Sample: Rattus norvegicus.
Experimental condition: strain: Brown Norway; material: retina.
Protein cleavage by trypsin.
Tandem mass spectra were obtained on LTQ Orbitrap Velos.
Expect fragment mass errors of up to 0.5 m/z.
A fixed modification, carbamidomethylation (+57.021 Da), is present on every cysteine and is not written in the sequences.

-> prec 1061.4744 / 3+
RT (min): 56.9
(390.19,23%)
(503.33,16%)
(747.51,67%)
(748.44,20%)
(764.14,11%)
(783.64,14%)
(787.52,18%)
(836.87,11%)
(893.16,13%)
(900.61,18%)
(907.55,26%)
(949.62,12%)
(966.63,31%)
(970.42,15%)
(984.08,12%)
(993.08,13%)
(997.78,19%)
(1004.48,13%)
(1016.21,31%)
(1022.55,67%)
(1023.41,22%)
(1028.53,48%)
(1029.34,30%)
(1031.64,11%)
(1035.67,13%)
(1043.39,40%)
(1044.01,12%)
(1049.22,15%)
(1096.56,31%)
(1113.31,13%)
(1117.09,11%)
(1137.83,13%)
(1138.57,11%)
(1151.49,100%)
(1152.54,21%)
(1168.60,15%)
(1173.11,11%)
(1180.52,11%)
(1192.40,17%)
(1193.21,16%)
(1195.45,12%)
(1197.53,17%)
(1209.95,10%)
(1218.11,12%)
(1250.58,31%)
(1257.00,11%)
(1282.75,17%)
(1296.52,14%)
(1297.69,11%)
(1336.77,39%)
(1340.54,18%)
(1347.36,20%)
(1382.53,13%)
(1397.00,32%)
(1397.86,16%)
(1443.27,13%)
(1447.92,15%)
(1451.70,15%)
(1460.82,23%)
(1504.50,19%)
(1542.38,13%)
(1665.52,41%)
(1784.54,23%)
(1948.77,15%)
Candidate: IDIFEGCNFTGQCLEFVEDCPFLQSR isolated at M+1
Probability correct: 0.99
Formula: C139H205N35O45S3; Calculated monoisotopic mass: 3180.3991 Da; Intensity explained: 62%; Bonds covered: 17 of 25; From protein: Gamma-crystallin N (Crygn, D3ZEG1); Residues: 97-122; Taxon: Rattus norvegicus; Order taken from the database: I1-F4, G6-N8, G11-Q12, C13-L14, P21-F22
Fragment annotation: 390.19 is y3, 503.33 is y4, 747.51 is y6, 748.44 is y6+i, 764.14 is y12^2, 893.16 is b15^2, 900.61 is y14^2, 907.55 is y7, 949.62 is b8, 966.63 is b16^2, 984.08 is y16-18^2, 993.08 is y16^2, 1004.48 is y8-18, 1016.21 is b17^2, 1022.55 is y8, 1023.41 is y8+i, 1043.39 is y17^2, 1096.56 is b9, 1117.09 is y18^2, 1137.83 is b19^2, 1151.49 is y9, 1152.54 is y9+i, 1180.52 is b10-17, 1197.53 is b10, 1218.11 is b20^2, 1250.58 is y10, 1282.75 is y21^2, 1340.54 is b22^2, 1347.36 is y22^2, 1382.53 is b12, 1397.00 is b23^2, 1451.70 is b24-18^2, 1460.82 is b24^2, 1504.50 is b25^2